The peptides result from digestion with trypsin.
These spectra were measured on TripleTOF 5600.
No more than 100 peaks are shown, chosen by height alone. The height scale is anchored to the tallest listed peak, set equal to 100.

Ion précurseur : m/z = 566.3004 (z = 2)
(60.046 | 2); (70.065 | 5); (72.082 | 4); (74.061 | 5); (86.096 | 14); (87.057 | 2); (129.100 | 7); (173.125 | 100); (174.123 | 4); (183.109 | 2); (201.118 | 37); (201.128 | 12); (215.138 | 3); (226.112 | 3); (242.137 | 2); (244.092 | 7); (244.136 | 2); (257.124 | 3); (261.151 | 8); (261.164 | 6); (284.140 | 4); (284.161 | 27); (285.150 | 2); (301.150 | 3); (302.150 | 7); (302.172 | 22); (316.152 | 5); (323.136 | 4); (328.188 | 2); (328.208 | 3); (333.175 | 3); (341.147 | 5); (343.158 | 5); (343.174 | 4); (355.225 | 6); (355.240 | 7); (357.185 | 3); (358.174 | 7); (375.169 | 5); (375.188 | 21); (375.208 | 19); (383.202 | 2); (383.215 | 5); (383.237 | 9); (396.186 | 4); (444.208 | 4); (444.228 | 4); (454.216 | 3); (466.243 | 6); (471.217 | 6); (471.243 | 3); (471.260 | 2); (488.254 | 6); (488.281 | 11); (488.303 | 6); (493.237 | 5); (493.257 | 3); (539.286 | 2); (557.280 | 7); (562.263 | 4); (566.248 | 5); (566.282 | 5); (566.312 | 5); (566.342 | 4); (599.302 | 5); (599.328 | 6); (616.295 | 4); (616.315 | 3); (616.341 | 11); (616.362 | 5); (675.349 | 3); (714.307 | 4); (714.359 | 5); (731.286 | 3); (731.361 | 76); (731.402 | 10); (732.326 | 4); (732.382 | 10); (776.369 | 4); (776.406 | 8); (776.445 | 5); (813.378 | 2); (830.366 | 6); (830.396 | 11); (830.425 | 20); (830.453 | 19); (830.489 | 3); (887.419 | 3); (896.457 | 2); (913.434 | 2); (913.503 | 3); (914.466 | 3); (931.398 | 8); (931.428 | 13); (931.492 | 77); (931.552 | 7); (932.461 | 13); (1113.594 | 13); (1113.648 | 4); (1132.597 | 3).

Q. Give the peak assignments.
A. 261.151 y2 +NK, 375.208 y3 +N, 488.281 y4 +I, 616.341 y5 +Q, 731.361 y6 +D, 830.425 y7 +V, 931.492 y8 +T, 466.243 y8(2+), 201.128 b2 +SL, 302.172 b3 +T, 129.100 y1-18, 244.136 y2-17, 358.174 y3-17, 471.260 y4-17, 599.302 y5-17, 714.359 y6-17, 357.185 y6-18(2+), 813.378 y7-17, 913.503 y8-18, 914.466 y8-17, 183.109 b2-18, 284.161 b3-18, 383.237 b4-18, 60.046 a1, 173.125 a2, 557.280 precursor-18(2+), 215.138 int LT, 244.092 int DQ, 316.152 int TVD, 343.158 int VDQ, 444.208 int TVDQ, 471.217 int DQIN, 72.082 Imm-V, 74.061 Imm-T, 86.096 Imm-L/I, 87.057 Imm-N

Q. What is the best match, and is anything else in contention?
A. SLTVDQINNK
ID confidence: 99%

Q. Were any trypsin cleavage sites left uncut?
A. There are none.

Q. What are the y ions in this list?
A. y2, y3, y4, y5, y6, y7 and y8.

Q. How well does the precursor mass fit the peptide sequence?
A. Since the calculated m/z is 566.3039, the error works out to -6.1 ppm.

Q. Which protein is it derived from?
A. DivIVA family protein (Lreu_0597, A5VJ40, Limosilactobacillus reuteri), residues 2 to 11.